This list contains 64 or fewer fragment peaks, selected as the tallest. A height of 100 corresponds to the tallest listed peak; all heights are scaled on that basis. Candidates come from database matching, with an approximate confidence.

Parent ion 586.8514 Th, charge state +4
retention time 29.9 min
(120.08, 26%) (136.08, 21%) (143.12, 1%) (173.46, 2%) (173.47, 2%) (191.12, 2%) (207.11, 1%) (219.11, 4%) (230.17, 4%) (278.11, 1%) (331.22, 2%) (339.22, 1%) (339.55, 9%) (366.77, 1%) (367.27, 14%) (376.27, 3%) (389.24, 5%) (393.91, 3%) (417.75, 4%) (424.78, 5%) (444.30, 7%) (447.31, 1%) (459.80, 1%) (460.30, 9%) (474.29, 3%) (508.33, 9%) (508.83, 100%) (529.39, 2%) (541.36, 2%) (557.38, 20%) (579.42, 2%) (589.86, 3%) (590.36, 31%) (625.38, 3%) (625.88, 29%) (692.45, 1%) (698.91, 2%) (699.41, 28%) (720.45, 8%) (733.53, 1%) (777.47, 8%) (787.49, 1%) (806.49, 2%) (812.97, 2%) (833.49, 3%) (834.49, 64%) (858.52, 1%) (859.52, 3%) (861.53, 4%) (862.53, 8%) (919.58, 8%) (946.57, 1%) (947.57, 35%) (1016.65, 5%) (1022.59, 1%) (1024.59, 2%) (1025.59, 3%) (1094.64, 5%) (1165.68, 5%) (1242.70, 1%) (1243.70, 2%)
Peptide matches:
  [+229.1629]-TLLYGGIFAYPADK[+229.1629]K[+229.1629] 99%
PTMs: a TMT 6/10/11-plex tag on the N-terminus, a TMT 6/10/11-plex tag on K14 and a TMT 6/10/11-plex tag on K15
Elemental formula: C104[13C]12H181N20[15N]3O27
Calculated mass: 2343.3811 Da
Precursor error: -2.0 ppm
Intensity explained: 86%
Cleavages seen: 14 of 14
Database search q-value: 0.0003
Protein match: Fructose-1,6-bisphosphatase (CTHT_0042460, G0SAJ0)
Residues: 267-281
Organism: Chaetomium thermophilum
Observed mass: 2343.376 Da
Assigned peaks:
ion	m/z
imm. F	120.08
imm. Y	136.08
internal-FA-CO	191.12
internal-FA	219.11
intact tag	230.17
internal-YGG	278.11
b1	331.22
y5(3+)	339.55
y2(2+)	367.27
y1	376.27
y6(3+)	393.91
y3(2+)	424.78
b2	444.30
y4(2+)	460.30
y5(2+)	508.83
a3	529.39
b3	557.38
y6(2+)	590.36
y7(2+)	625.88
a4	692.45
y8(2+)	699.41
b4	720.45
y2	733.53
b5	777.47
a6	806.49
y11(2+)	812.97
b6	834.49
a7	919.58
b7	947.57
y5	1016.65
b8	1094.64
b9	1165.68

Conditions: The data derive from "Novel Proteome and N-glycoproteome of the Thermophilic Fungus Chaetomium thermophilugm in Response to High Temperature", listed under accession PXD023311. The sample is from Thermochaetoides thermophila. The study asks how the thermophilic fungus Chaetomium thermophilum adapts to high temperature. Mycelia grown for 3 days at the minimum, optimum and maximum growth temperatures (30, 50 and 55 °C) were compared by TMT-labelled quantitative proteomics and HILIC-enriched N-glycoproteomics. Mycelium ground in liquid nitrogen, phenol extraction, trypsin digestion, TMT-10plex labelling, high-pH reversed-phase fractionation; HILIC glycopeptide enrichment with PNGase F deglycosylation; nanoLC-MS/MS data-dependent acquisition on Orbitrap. Protease used: trypsin. Spectra were recorded on Q Exactive Plus using HCD fragmentation.